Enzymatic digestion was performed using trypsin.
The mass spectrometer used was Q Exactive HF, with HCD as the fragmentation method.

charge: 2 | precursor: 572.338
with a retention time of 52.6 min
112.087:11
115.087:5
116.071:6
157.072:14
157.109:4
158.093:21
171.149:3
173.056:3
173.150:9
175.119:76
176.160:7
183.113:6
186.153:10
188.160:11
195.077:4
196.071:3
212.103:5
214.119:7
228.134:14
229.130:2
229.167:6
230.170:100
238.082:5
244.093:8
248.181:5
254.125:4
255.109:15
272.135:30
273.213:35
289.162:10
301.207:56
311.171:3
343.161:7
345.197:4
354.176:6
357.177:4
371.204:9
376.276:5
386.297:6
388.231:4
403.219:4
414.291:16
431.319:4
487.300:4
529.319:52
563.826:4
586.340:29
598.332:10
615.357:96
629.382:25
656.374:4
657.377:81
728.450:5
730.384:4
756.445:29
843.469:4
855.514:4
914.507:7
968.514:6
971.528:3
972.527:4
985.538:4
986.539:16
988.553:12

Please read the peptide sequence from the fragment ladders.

With a charge of 2+, the precursor at m/z 572.338 amounts to 1142.661 Da as a neutral molecule.

The y series goes from the C-terminus, and its starting value is water plus a proton (19.018):
y1 175.119: +156.101 = R
y2 289.162: +114.043 = N
y3 388.231: +99.069 = V
y4 487.300: +99.069 = V
y 615.357: +128.057 = a gap consistent with Q, or A + G
y 730.384: +115.027 = D
y 843.469: +113.085 = L/I
How far from the last y ion to MH+? 300.20 = A with the terminal +229.16

Here is the b series, read from the N-terminus and starting from a proton (1.007):
b1 301.207: +300.200 = A with the terminal +229.16
b2 414.291: +113.084 = L/I
b3 529.319: +115.028 = D
b4 586.340: +57.021 = G
b5 657.377: +71.037 = A
b6 756.445: +99.068 = V
b7 855.514: +99.069 = V
Taking water and the last b ion from MH+ leaves 270.14 = a gap consistent with N + R

matched_peptide = [+229.1629]-ALDGAVVNR; calculated_mass = 1142.661 Da. The ladders do not distinguish L from I.

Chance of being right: 0.99
Interpreted peaks:
175.119  y1
289.162  y2
388.231  y3
487.300  y4
615.357  y6
730.384  y7
843.469  y8
301.207  b1
414.291  b2
529.319  b3
586.340  b4
657.377  b5
756.445  b6
855.514  b7
157.109  y1-H2O
158.093  y1-NH3
272.135  y2-NH3
371.204  y3-NH3
598.332  y6-NH3
273.213  a1
386.297  a2
629.382  a5
728.450  a6
563.826  prec-NH3²⁺
173.056  internal DG
214.119  internal VN
228.134  internal GAV
244.093  internal DGA
343.161  internal DGAV
357.177  internal LDGA
112.087  R-NH3 immonium
230.170  intact tag